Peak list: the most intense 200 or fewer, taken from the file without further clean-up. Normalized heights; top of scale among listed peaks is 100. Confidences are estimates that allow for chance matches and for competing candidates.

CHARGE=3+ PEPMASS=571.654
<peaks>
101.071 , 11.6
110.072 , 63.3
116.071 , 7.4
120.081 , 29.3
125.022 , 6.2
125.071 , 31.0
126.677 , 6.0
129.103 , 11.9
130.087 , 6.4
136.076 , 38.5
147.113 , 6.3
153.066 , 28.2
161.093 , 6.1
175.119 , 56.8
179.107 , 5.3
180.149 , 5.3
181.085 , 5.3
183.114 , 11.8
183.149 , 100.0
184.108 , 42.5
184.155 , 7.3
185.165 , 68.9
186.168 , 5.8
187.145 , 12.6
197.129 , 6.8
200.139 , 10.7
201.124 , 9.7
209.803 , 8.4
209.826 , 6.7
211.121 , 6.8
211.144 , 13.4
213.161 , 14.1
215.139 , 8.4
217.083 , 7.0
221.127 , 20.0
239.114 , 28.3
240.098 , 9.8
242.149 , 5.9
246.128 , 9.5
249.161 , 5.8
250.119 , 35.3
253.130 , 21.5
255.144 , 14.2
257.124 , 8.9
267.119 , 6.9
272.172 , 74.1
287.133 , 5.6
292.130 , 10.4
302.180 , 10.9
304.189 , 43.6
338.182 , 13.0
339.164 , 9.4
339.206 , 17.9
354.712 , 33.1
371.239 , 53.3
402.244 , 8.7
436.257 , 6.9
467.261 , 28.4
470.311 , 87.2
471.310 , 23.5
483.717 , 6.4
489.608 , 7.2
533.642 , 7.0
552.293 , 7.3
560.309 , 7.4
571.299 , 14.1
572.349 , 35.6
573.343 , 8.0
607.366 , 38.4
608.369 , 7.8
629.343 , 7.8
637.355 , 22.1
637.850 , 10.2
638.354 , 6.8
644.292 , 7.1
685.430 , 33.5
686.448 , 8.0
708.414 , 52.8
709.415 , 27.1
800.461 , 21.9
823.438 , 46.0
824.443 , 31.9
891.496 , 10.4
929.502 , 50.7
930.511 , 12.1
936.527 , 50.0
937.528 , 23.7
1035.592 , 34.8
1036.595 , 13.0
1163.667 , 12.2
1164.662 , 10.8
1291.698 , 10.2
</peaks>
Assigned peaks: {"175.12": "y1", "272.17": "y2", "371.24": "y3", "470.31": "y4", "607.37": "y5", "304.19": "y5 2+", "708.41": "y6", "354.71": "y6 2+", "823.44": "y7", "936.53": "y8", "1035.59": "y9", "1163.67": "y10", "1291.70": "y11", "533.64": "y14 3+", "255.14": "y2-NH3", "637.36": "y11-H2O 2+", "292.13": "b3-NH3", "184.11": "a2", "183.15": "int. PI-CO", "185.17": "int. VI-CO", "197.13": "int. VP", "211.12": "int. TH-CO", "211.14": "int. PI", "213.16": "int. VI", "217.08": "int. DT", "239.11": "int. TH", "242.15": "int. IQ", "257.12": "int. QQ", "338.18": "int. THV", "436.26": "int. PPIQ", "467.26": "int. PIQQ", "101.07": "imm Q", "110.07": "imm H", "184.16": "int. PI-CO iso1", "186.17": "int. VI-CO iso1", "471.31": "y4 iso1", "608.37": "y5 iso1", "709.42": "y6 iso1", "824.44": "y7 iso1", "937.53": "y8 iso1", "1036.60": "y9 iso1", "1164.66": "y10 iso1"}
Possible identities:
- NPPIQQVIDTHVVPR, 0.99
Modifications: none; Calculated mass: 1711.9370 Da; Explained intensity: 64%; Protein match: Importin subunit alpha (PHATRDRAFT_29174, B7G5I4); Protein's organism: Phaeodactylum tricornutum; Precursor neutral mass: 1711.940 Da; Stretches of unproven order: P2-I4

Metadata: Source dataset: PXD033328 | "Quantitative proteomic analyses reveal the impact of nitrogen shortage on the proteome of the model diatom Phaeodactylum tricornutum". In terms of species, the sample is from Phaeodactylum tricornutum. Sample details: strain: Pt1 CCMP2561; material: cells; time: 7 days. The protein sample was treated with trypsin for digestion. Instrument used: Q Exactive HF. Fragmentation used: HCD.